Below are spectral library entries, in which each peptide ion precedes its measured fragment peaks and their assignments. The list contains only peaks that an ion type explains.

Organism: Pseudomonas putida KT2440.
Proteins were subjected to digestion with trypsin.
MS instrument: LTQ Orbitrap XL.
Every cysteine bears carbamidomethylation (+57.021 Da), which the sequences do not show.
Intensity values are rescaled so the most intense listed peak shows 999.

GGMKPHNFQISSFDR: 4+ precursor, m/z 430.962
120.081 466 imm F
175.119 693 y1
290.145 264 y2
361.673 705 b7^2
435.207 422 b8^2
437.213 362 y3
490.725 54 b9-NH3^2
499.238 656 b9^2
524.247 999 y4
608.295 53 b6
611.278 530 y5
Est. probability: 0.99

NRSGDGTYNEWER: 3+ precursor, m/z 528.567
136.076 999 imm Y
175.119 286 y1
304.162 110 y2
490.241 301 y3
530.234 61 b5
587.250 118 b6
619.285 228 y4
670.289 271 b7-H2O
688.299 392 b7
716.299 136 y5-NH3
733.327 448 y5
879.364 27 y6-NH3
896.388 75 y6
Est. probability: 0.99